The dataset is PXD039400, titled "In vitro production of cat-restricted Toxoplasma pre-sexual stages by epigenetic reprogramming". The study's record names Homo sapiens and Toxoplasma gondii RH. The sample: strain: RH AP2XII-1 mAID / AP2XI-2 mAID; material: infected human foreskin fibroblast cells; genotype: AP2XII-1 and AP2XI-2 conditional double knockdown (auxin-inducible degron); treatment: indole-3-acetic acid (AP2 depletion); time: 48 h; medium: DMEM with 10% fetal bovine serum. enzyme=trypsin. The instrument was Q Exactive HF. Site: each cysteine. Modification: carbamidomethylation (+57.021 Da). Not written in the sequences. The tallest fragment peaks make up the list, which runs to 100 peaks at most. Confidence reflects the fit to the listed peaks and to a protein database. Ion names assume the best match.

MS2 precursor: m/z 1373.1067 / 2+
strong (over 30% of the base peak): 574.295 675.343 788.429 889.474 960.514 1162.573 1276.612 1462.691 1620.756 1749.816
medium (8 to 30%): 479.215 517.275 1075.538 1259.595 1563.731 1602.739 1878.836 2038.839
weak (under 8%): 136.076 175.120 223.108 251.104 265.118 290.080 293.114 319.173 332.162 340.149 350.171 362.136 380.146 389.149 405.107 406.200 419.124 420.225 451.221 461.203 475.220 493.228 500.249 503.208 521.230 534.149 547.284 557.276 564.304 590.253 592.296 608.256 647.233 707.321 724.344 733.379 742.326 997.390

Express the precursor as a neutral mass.
2744.199 Da, i.e. (m/z − 1.00728) × 2.

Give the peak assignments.
mz,ion
1620.756,y16
1462.691,y14
1276.612,y13
960.514,y10
1162.573,y12
574.295,y6
675.343,y7
1749.816,y17
889.474,y9
788.429,y8
1563.731,y15
1878.836,y18
1075.538,y11
1602.739,y16-H2O
1259.595,y13-NH3
479.215,b4
517.275,y5
380.146,internal SYE
332.162,b3-H2O
293.114,internal YE
493.228,internal SYEI
707.321,b6
564.304,a5
451.221,a4
592.296,b5
319.173,y3
534.149,internal DCEE
136.076,imm. Y
405.107,internal DCE
419.124,internal CEE
557.276,y6-NH3
406.200,internal YEI
251.104,internal SY
461.203,b4-H2O
350.171,b3
500.249,y5-NH3
290.080,internal CE
175.120,y1
420.225,y4
265.118,internal YE-CO
223.108,internal SY-CO
362.136,internal SYE-H2O
389.149,internal IDC

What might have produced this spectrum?
1. VSYEIDCEEGTWNSDATLTGPTGSR, 99%

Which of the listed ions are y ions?
y1, y3, y4, y5, y6, y7, y8, y9, y10, y11, y12, y13, y14, y15, y16, y17 and y18.